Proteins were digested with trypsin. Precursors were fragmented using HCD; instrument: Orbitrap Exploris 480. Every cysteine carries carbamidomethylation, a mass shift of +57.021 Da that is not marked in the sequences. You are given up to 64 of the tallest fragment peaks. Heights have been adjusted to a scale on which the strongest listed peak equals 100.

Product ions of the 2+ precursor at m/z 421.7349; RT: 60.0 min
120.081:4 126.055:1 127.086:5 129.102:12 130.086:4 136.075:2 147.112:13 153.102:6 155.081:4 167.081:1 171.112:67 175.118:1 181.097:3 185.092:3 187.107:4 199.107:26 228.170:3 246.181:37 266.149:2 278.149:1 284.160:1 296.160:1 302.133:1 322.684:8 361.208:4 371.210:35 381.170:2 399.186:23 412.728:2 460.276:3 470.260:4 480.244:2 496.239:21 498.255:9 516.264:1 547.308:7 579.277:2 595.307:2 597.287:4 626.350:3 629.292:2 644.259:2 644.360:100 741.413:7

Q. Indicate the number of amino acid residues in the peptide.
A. A total of 8 residues.

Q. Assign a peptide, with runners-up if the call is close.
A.
* TPPSVDVK	0.99

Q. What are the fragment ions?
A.
y1	147.112
y2	246.181
y3	361.208
y4	460.276
y5	547.308
y6	644.360
y6^2	322.684
y7	741.413
y7^2	371.210
b2	199.107
b3	296.160
b6	597.287
y1-18	129.102
y1-17	130.086
y2-18	228.170
y6-18	626.350
b2-18	181.097
b3-18	278.149
b6-18	579.277
a2	171.112
precursor-18^2	412.728
PS-18 internal	167.081
PS internal	185.092
SV internal	187.107
PSV-18 internal	266.149
PSV internal	284.160
SVD internal	302.133
PSVD internal	399.186
PPSVD internal	496.239
PSVDV internal	498.255
PPSVDV internal	595.307